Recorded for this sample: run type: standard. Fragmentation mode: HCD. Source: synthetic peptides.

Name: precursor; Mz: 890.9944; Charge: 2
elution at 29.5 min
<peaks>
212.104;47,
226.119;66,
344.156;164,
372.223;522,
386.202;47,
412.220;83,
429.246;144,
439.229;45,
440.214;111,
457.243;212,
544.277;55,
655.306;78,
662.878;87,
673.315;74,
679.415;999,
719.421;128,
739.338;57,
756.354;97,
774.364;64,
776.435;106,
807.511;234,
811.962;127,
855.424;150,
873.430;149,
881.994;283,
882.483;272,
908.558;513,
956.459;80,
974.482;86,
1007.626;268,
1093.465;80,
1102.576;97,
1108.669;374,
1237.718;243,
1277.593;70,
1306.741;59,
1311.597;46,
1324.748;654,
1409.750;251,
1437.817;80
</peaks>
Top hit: ASANLSETVTKPPLPQK [almost certain, 99%]
Modifications: none
Chemical formula: C78H133N21O26
Intensity explained: 95%
Cleavages seen: 11 of 16
Neutral mass: 1779.974 Da
Peak annotations:
<peaks>
212.104;47 "b3-H2O",
226.119;66 "int. PQ",
344.156;164 "b4",
372.223;522 "y3",
386.202;47 "int. SANL",
412.220;83 "none",
429.246;144 "a5",
439.229;45 "b5-H2O",
440.214;111 "b5-NH3",
457.243;212 "b5",
544.277;55 "b6",
655.306;78 "b7-H2O",
662.878;87 "y12^2",
673.315;74 "b7",
679.415;999 "y6",
719.421;128 "y13^2",
739.338;57 "none",
756.354;97 "b8-H2O",
774.364;64 "b8",
776.435;106 "y14^2",
807.511;234 "y7",
811.962;127 "y15^2",
855.424;150 "b9-H2O",
873.430;149 "b9",
881.994;283 "parent-H2O^2",
882.483;272 "parent-NH3^2",
908.558;513 "y8",
956.459;80 "b10-H2O",
974.482;86 "b10",
1007.626;268 "y9",
1093.465;80 "none",
1102.576;97 "b11",
1108.669;374 "y10",
1237.718;243 "y11",
1277.593;70 "none",
1306.741;59 "y12-H2O",
1311.597;46 "none",
1324.748;654 "y12",
1409.750;251 "b14",
1437.817;80 "y13"
</peaks>